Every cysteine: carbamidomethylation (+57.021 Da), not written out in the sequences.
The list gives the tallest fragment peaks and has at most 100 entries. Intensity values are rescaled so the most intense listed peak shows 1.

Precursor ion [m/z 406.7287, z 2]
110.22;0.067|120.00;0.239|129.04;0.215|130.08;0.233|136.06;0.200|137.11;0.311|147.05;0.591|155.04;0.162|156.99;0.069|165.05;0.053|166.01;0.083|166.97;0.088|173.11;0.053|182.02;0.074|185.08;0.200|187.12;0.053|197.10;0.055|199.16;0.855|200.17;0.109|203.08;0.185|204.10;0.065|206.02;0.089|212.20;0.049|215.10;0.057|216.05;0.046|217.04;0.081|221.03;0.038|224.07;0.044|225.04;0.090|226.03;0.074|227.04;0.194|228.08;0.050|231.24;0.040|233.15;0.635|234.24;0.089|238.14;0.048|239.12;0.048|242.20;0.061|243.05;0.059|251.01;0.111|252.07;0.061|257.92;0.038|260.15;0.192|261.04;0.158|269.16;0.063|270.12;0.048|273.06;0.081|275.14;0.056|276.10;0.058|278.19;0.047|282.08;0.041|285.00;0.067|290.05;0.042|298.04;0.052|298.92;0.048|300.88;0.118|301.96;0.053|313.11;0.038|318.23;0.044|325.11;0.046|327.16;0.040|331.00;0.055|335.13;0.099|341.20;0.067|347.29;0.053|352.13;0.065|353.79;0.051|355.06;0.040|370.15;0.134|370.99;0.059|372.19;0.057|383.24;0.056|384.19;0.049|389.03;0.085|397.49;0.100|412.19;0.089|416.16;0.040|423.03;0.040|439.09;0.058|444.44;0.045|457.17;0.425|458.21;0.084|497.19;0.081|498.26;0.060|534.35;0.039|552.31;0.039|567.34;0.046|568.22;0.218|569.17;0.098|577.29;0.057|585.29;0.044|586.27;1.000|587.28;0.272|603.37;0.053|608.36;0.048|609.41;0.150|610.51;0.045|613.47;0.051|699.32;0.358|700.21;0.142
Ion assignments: y(1) 185.08, a(2) 199.16, b(2) 227.04, y(2) 313.11, y(3)-H2O 352.13, y(3) 370.15, y(4) 457.17, y(4) 13C 458.21, y(5)-H2O 568.22, y(5) 586.27, y(5) 13C 587.28, y(6) 699.32, y(6) 13C 700.21
Sequence: LLESGQR[Label:13C(6)15N(4)]
Posterior probability: 0.99
Also possible: n/a
Calculated monoisotopic mass: 811.4427 Da
Cleavages seen: 6 of 6
Precursor neutral mass: 811.443 Da

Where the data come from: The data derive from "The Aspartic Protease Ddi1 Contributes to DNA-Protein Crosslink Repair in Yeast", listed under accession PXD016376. Species sampled: Saccharomyces cerevisiae. Sample details: material: chromatin fraction. Protein cleavage by trypsin. MS instrument: Orbitrap Fusion | fragmentation: HCD. Fragment tolerance: 0.5 m/z.